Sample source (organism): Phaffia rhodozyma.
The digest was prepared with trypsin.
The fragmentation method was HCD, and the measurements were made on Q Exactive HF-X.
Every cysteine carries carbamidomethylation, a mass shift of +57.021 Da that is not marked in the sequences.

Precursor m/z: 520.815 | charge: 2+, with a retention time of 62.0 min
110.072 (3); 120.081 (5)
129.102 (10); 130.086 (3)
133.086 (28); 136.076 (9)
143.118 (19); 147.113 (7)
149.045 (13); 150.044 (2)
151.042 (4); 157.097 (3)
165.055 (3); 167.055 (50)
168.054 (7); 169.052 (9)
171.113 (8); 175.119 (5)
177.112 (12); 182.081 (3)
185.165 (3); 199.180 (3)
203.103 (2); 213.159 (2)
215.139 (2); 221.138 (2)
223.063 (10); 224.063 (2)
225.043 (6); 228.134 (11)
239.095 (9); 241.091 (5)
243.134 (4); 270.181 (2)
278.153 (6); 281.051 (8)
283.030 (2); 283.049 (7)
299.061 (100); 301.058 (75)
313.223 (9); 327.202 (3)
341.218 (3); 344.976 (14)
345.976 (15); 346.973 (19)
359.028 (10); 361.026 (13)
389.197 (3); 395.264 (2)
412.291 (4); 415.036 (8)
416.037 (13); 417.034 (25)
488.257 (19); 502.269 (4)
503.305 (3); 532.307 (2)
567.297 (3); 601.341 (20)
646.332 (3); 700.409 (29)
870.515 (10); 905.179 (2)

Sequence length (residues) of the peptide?
The peptide is 10 residues long.

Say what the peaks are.
175.119 [y1+ +R] | 488.257 [y4+ +GQQ] | 601.341 [y5+ +L] | 700.409 [y6+ +V] | 870.515 [y8+ +GI] | 171.113 [b2+ +GL] | 228.134 [b3+ +G] | 341.218 [b4+ +I] | 143.118 [a2+] | 313.223 [a4+]

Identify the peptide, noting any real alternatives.
1) GLGIVLGQQR (0.99)

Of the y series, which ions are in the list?
y1, y4, y5, y6 and y8.